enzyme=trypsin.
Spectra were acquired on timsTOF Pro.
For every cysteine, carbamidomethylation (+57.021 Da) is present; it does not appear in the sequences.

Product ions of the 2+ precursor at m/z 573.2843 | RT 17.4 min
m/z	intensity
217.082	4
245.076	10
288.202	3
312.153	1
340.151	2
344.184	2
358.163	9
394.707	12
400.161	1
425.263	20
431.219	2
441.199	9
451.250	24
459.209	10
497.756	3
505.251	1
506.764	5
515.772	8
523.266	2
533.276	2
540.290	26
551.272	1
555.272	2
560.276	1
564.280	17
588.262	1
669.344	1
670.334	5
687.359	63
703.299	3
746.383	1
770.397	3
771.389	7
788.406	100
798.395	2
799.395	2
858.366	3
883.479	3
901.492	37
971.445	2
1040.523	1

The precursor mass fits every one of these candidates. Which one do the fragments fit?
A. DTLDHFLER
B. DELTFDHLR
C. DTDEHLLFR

DELTFDHLR, choice B. Matched fragment ions of the b and y series: 3 for A, 15 for B and 3 for C.

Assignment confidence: 99%
Explained peaks:
mz,ion
788.406,y_6
687.359,y_5
901.492,y_7
540.290,y_4
451.250,y_7(2+)
425.263,y_3
564.280,prec-18(2+)
394.707,y_6(2+)
245.076,b_2
459.209,b_4
358.163,b_3
441.199,b_4-18
515.772,y_8(2+)
506.764,y_8-18(2+)
670.334,y_5-17
217.082,a_2
883.479,y_7-18
858.366,b_7
770.397,y_6-18
288.202,y_2
703.299,b_6-18
971.445,b_8
523.266,y_4-17
340.151,b_3-18
344.184,y_5(2+)
588.262,b_5-18
400.161,internal-FDH
669.344,y_5-18